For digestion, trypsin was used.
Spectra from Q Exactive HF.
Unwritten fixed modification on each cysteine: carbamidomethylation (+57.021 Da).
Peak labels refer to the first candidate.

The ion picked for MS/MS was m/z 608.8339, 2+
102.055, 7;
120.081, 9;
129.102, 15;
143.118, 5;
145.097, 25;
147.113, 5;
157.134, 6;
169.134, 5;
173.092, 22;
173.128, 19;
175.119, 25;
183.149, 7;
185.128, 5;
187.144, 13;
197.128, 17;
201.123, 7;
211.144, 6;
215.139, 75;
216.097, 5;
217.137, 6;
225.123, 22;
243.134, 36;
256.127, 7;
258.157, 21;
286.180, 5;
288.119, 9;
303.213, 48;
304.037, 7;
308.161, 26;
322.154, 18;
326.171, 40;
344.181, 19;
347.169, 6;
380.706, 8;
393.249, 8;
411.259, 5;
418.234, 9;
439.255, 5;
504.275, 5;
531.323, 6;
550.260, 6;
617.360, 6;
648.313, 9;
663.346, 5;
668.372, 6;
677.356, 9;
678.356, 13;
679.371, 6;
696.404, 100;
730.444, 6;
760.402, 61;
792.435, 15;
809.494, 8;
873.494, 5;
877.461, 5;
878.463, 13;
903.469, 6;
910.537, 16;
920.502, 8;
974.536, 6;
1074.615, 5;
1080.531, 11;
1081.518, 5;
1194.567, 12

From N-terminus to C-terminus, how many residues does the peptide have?
It has 10 residues.

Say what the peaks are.
y1 175.12 | y2 322.15 | y4 550.26 | y5 663.35 | y6 760.40 | y6(2+) 380.71 | y7 873.49 | y8 974.54 | b2 243.13 | b3 344.18 | y2-CH4SO 258.16 | y6-CH4SO 696.40 | y7-CH4SO 809.49 | y8-CH4SO 910.54 | b2-H2O 225.12 | b3-H2O 326.17 | b4-H2O 439.26 | a1 102.06 | a2 215.14

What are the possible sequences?
  ELTIPLIDM(ox)R - secure

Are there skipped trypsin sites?
None.

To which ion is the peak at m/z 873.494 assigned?
The ion y7 accounts for m/z 873.494: the last 7 residues (IPLIDMR), charge 1+.

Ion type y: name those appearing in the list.
y1, y2, y4, y5, y6, y7 and y8.

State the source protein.
CheW-like protein (HCCG_01829, A0ABN0BCV4), residues 71 to 80; number of other genes with the same peptide: 1.